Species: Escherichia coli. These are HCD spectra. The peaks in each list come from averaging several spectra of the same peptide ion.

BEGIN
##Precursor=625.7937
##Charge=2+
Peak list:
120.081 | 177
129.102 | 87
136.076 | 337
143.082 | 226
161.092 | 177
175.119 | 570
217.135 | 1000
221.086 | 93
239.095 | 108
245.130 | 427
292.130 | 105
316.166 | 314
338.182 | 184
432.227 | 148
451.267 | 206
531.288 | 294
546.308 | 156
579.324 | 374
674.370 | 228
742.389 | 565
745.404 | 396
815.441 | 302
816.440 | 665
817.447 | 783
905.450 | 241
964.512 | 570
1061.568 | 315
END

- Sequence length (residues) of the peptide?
  10 residues in total.

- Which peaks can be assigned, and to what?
  175.12 (y1+ +R), 338.18 (y2+ +Y), 451.27 (y3+ +I), 579.32 (y4+ +Q), 742.39 (y5+ +Y), 905.45 (y6+ +Y), 136.08 (imm Y)

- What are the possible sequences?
  GSSNYYQIYR
Confidence: 0.99